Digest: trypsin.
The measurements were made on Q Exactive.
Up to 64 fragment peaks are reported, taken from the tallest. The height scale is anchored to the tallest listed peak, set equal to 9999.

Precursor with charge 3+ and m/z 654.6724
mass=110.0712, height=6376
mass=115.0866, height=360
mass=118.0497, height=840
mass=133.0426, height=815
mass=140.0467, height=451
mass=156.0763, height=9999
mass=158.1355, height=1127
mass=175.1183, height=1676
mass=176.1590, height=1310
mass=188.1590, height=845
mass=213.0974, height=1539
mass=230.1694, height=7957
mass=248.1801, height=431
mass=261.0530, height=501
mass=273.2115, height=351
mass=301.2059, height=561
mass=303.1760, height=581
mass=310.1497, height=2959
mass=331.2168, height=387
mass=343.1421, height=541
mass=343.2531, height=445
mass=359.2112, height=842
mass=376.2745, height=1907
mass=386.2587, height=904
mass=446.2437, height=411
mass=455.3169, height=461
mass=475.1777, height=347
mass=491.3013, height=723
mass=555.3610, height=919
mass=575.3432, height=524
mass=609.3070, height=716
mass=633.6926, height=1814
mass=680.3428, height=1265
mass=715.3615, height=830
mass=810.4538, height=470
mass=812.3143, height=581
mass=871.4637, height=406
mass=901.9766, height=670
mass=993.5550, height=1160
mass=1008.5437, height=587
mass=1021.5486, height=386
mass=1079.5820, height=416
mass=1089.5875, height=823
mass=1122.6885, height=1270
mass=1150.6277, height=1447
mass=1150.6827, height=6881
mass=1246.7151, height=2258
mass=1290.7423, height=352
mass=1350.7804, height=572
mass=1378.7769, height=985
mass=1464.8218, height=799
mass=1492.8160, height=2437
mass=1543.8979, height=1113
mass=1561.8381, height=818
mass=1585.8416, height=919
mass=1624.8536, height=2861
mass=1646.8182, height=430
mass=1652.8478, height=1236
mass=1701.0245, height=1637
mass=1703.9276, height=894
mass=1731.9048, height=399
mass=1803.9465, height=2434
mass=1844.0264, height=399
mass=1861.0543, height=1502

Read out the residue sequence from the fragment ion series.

The neutral mass is 1960.995 Da for the 3+ precursor at m/z 654.6724.

y series, read from the C-terminus, starting from water plus a proton (19.018):
y1 156.0763: +137.0585 = H
y2 213.0974: +57.0211 = G
y3 310.1497: +97.0523 = P
y(n) 812.3143: +502.1646 = an unresolved gap
Spacing between the final y ion and MH+: 1149.69 = an unresolved gap

Start at 1.007 (a proton) and follow the b series from the N-terminus:
b1 359.2112: +358.2039 = E with the terminal +229.16
b2 446.2437: +87.0325 = S
b3 609.3070: +163.0633 = Y
b4 680.3428: +71.0358 = A
b6 1150.6827: +470.3399 = a gap, perhaps K(+229.16) + L/I
b8 1378.7769: +228.0942 = a gap, perhaps D + L/I, or E + V, or M + P, or N + N
b9 1492.8160: +114.0391 = N
b10 1652.8478: +160.0318 = C(+57.02)
Last b ion to MH+ minus water: 291.14 = an unresolved gap

Sequence with mass gaps: (tmt)-ESYA[gap 470.3399][gap 228.0942]NC(cam)PGH.

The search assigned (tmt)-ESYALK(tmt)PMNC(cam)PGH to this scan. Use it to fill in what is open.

470.3399 = LK(tmt) (calculated 470.342)
228.0942 = PM (calculated 228.093)
Its calculated mass is 1960.990 Da, and the precursor gives 1960.995.

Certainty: 99%
What each peak is:
156.0763	y1
213.0974	y2
310.1497	y3
812.3143	y7
359.2112	b1
446.2437	b2
609.3070	b3
680.3428	b4
1150.6827	b6
1378.7769	b8
1492.8160	b9
1652.8478	b10
1731.9048	b11-H2O
331.2168	a1
1122.6885	a6
1350.7804	a8
1464.8218	a9
1624.8536	a10
343.1421	internal-PMN
455.3169	internal-K(tmt)P
110.0712	H immonium
133.0426	C(cam) immonium
230.1694	cleaved tag